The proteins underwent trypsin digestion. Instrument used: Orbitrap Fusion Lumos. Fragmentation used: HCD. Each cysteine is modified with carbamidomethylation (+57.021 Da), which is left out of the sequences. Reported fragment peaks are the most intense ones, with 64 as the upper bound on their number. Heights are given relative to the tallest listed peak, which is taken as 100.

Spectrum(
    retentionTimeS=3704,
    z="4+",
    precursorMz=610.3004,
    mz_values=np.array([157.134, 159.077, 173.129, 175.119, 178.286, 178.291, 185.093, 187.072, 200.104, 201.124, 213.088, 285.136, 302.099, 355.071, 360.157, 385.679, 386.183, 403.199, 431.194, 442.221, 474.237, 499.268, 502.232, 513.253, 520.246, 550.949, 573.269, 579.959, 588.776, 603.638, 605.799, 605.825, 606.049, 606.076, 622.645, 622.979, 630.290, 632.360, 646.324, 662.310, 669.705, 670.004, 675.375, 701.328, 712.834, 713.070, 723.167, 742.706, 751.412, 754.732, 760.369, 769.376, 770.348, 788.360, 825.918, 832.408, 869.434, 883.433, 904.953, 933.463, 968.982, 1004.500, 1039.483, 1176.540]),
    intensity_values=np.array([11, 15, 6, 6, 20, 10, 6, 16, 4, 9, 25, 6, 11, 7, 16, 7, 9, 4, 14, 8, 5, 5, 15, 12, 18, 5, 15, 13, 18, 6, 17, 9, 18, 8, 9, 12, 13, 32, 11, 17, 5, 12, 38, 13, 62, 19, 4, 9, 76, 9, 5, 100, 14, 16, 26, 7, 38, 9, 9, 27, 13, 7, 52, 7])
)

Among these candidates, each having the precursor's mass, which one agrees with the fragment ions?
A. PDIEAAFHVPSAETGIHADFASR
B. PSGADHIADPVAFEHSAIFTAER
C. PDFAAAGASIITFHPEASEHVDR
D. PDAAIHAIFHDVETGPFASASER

Option C: PDFAAAGASIITFHPEASEHVDR. b and y ions matched to peaks: 3 for A, 2 for B, 30 for C and 3 for D.

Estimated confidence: firm, 99%
Fragment assignments:
769.376 → y13 2+
712.834 → y12 2+
1039.483 → y9
869.434 → y15 2+
933.463 → y17 2+
825.918 → y14 2+
213.088 → b2
606.049 → p-NH3 4+
588.776 → y10 2+
520.246 → y9 2+
605.799 → p-H2O 4+
662.310 → y11 2+
360.157 → b3
788.360 → b9
159.077 → internal AS
573.269 → b6
502.232 → b5
770.348 → b9-H2O
431.194 → b4
630.290 → b7
579.959 → y15 3+
968.982 → y18 2+
701.328 → b8
670.004 → y19 3+
622.979 → y17 3+ isotope
513.253 → y13 3+
646.324 → y18 3+
883.433 → b10-H2O
201.124 → internal SI
742.706 → y21 3+
386.183 → internal TFH
622.645 → y17 3+
904.953 → y16 2+
1004.500 → y19 2+
1176.540 → y10
173.129 → internal SI-CO
175.119 → y1
603.638 → y16 3+
285.136 → internal FH
185.093 → a2
550.949 → y14 3+
474.237 → a5
499.268 → internal ITFH
760.369 → y13-H2O 2+
403.199 → a4
200.104 → internal AAG